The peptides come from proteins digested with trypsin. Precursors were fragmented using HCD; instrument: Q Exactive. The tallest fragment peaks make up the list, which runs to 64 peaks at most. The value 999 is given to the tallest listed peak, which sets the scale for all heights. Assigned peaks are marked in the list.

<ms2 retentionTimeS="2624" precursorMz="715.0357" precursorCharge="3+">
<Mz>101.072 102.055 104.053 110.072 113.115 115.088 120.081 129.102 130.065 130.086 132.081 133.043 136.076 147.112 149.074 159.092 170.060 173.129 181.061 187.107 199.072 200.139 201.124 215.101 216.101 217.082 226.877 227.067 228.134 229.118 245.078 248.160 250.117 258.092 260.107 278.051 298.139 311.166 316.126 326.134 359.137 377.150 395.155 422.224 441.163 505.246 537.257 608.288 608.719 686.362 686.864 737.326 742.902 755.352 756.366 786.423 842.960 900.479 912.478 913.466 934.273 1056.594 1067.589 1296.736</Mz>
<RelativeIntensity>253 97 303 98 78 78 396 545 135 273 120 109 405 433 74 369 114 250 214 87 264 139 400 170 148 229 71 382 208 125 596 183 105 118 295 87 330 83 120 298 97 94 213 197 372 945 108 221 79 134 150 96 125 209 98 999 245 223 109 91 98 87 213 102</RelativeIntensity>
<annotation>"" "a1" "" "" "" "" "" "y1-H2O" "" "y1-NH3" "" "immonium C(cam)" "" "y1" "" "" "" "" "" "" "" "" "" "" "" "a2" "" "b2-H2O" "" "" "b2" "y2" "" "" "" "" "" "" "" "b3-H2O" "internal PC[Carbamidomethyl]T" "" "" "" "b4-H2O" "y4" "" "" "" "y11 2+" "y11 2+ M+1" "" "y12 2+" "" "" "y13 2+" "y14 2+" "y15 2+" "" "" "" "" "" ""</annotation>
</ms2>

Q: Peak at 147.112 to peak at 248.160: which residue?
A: Subtraction gives 101.048, which matches the residue mass of threonine (T) (101.048).

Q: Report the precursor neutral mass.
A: Subtract 1.00728 from the m/z and multiply the result by 3: 2142.085 Da.

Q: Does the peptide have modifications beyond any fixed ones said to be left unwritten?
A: Yes, modified as follows: carbamidomethylation on C13 and carbamidomethylation on C16.

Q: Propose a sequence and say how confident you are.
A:
- EDVDISINIRPIC[Carbamidomethyl]IPC[Carbamidomethyl]TK 0.99

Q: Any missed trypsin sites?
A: No site was missed.

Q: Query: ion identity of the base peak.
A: The ion at m/z 786.423 is y13 2+, corresponding to the last 13 residues (SINIRPICIPCTK), charge 2+.

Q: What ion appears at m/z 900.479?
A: Peak at m/z 900.479, assigned y15 2+: the last 15 residues (DISINIRPICIPCTK), charge 2+.

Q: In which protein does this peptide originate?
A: C3/C5 convertase (LOC106563698, A0A1S3L2E5), residues 579 to 596.